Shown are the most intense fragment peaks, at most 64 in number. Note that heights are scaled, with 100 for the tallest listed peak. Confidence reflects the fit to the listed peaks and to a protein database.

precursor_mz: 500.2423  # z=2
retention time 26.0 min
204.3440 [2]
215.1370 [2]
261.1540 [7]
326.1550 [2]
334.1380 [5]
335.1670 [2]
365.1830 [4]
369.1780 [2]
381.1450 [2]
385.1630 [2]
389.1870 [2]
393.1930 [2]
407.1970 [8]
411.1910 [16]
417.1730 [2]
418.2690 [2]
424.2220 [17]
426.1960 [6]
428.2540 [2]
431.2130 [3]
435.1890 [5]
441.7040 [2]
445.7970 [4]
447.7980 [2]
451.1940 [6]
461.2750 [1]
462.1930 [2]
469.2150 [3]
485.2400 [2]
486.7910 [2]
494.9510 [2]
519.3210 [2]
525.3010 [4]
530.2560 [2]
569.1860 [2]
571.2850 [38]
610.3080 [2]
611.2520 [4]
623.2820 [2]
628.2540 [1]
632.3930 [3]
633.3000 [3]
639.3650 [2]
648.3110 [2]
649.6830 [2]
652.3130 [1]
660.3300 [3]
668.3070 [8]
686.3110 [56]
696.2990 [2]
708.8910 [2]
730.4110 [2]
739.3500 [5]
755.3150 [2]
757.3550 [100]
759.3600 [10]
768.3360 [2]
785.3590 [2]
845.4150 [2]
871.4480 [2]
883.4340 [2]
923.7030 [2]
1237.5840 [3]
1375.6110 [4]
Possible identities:
1) EIADFYNK [99%]
Mods: none | Formula: C46H66N10O15 | Calculated monoisotopic mass: 998.4709 Da | Mass error: -0.9 ppm | Share of listed intensity explained: 65% | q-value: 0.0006 | Neutral mass: 998.470 Da | Order taken from the database: E1-I2, N7-K8
Peak assignments:
204.3440 [2] none
215.1370 [2] a2
261.1540 [7] y2
326.1550 [2] none
334.1380 [5] int. ADF
335.1670 [2] none
365.1830 [4] none
369.1780 [2] none
381.1450 [2] none
385.1630 [2] none
389.1870 [2] none
393.1930 [2] none
407.1970 [8] y3-NH3
411.1910 [16] b4-H2O
417.1730 [2] none
418.2690 [2] none
424.2220 [17] y3
426.1960 [6] none
428.2540 [2] none
431.2130 [3] none
435.1890 [5] none
441.7040 [2] none
445.7970 [4] none
447.7980 [2] none
451.1940 [6] none
461.2750 [1] none
462.1930 [2] none
469.2150 [3] none
485.2400 [2] none
486.7910 [2] none
494.9510 [2] none
519.3210 [2] none
525.3010 [4] none
530.2560 [2] none
569.1860 [2] none
571.2850 [38] y4
610.3080 [2] none
611.2520 [4] none
623.2820 [2] none
628.2540 [1] none
632.3930 [3] none
633.3000 [3] none
639.3650 [2] none
648.3110 [2] none
649.6830 [2] none
652.3130 [1] none
660.3300 [3] none
668.3070 [8] y5-H2O
686.3110 [56] y5
696.2990 [2] none
708.8910 [2] none
730.4110 [2] none
739.3500 [5] none
755.3150 [2] none
757.3550 [100] y6
759.3600 [10] none
768.3360 [2] none
785.3590 [2] none
845.4150 [2] none
871.4480 [2] none
883.4340 [2] none
923.7030 [2] none
1237.5840 [3] none
1375.6110 [4] none

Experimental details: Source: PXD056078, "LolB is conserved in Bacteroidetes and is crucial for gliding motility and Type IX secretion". The sample material stems from Flavobacterium johnsoniae. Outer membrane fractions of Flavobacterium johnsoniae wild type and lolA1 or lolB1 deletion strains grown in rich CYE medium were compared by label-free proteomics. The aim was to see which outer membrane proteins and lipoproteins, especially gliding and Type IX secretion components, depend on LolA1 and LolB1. Protease for the digest: trypsin. The instrument in this experiment was timsTOF Pro.